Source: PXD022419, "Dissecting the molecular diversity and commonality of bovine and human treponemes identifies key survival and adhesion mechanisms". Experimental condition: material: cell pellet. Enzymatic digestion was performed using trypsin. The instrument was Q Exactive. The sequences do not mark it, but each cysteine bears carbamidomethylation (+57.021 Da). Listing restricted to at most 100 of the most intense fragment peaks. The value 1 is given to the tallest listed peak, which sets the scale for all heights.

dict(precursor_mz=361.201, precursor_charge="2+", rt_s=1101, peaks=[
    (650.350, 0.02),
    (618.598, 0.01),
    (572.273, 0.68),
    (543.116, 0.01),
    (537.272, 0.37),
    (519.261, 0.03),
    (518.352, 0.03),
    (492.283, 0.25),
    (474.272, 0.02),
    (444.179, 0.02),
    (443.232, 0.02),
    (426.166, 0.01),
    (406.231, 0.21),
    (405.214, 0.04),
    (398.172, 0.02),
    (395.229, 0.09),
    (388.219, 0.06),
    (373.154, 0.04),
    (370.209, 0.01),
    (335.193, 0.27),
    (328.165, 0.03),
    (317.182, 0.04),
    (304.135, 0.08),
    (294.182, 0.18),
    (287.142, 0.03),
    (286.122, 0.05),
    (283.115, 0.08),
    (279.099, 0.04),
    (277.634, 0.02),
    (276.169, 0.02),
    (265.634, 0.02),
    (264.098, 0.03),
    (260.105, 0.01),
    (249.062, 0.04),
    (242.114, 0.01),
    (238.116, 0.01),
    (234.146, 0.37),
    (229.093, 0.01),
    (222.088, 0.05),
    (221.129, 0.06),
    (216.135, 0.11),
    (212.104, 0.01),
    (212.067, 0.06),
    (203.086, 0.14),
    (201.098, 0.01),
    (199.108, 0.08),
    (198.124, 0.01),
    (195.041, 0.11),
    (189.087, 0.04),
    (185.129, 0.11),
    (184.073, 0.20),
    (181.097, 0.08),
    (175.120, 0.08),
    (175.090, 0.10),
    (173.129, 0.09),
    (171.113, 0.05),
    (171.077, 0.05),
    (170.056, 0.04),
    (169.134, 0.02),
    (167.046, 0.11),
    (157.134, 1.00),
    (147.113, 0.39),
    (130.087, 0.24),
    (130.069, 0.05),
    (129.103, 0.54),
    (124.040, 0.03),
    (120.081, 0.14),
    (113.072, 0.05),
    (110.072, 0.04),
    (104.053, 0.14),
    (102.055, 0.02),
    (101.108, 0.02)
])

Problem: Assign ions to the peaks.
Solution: 157.13 is a2; 129.10 is y1-H2O; 147.11 is y1; 537.27 is y5; 234.15 is y2; 335.19 is y3; 130.09 is y1-NH3; 406.23 is y4; 104.05 is immonium M; 203.09 is int. MA; 216.14 is y2-H2O; 185.13 is b2; 175.09 is int. MA-CO; 304.14 is int. MAT; 388.22 is y4-H2O; 171.08 is int. TS-H2O; 286.12 is int. MAT-H2O; 189.09 is int. TS; 317.18 is y3-H2O; 519.26 is y5-H2O; 101.11 is immonium K; 650.35 is y6

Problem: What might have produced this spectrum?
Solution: AIMATSK
Conf.: secure

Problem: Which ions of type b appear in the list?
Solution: b2.

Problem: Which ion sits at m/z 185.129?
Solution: You are looking at b2 at m/z 185.129, which corresponds to the first 2 residues (AI), charge 1+.

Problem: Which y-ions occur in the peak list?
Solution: y1, y2, y3, y4, y5 and y6.

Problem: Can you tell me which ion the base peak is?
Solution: mz=157.134; ion=a2; description=the first 2 residues (AI), charge 1+, minus CO